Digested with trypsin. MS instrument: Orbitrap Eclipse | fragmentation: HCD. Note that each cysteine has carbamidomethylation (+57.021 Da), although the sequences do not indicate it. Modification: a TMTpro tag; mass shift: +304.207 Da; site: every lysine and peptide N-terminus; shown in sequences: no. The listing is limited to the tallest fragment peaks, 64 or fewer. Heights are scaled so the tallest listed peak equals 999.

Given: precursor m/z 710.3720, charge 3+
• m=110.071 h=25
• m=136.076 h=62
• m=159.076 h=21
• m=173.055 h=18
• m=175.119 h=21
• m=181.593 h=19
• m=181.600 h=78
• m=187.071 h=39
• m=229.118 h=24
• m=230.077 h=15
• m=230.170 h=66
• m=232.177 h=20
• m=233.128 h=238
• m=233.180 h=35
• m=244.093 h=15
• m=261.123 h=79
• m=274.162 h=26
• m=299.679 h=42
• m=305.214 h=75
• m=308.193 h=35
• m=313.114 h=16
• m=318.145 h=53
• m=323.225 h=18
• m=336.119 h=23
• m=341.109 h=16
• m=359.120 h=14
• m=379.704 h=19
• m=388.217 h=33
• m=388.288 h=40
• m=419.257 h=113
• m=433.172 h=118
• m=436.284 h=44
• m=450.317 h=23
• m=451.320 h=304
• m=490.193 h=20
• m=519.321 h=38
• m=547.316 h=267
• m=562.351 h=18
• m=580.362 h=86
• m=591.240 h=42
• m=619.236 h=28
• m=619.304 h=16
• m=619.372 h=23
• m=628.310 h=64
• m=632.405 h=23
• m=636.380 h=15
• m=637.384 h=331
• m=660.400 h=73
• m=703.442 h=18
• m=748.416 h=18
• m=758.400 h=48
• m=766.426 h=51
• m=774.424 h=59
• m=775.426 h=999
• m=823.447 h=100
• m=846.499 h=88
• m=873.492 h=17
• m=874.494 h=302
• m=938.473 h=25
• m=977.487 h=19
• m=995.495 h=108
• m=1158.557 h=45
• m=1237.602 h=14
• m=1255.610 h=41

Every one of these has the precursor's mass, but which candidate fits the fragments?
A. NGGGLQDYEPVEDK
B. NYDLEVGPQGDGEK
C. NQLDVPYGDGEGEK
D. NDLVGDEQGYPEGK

Pick C, NQLDVPYGDGEGEK. Totals of matched b and y ions: 2 for A, 4 for B, 15 for C and 3 for D.

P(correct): 0.99
Ions assigned: 136.08 [Y immonium]; 159.08 [internal GE-CO]; 173.06 [internal GD]; 187.07 [internal GE]; 229.12 [internal LD]; 230.08 [internal GDG]; 233.13 [internal PY-CO]; 244.09 [internal GEG]; 261.12 [internal PY]; 305.21 [whole tag]; 318.15 [internal PYG]; 336.12 [internal YGD]; 359.12 [internal GDGE]; 419.26 [b1]; 433.17 [internal PYGD]; 451.32 [y1]; 490.19 [internal PYGDG]; 519.32 [a2]; 547.32 [b2]; 562.35 [y2-H2O]; 580.36 [y2]; 619.24 [internal PYGDGE]; 619.30 [y9-H2O++]; 619.37 [y3-H2O]; 628.31 [y9++]; 632.41 [a3]; 637.38 [y3]; 660.40 [b3]; 748.42 [y4-H2O]; 758.40 [b4-NH3]; 766.43 [y4]; 775.43 [b4]; 823.45 [y5]; 846.50 [a5]; 874.49 [b5]; 938.47 [y6]; 977.49 [y7-H2O]; 995.50 [y7]; 1158.56 [y8]; 1237.60 [y9-H2O]; 1255.61 [y9]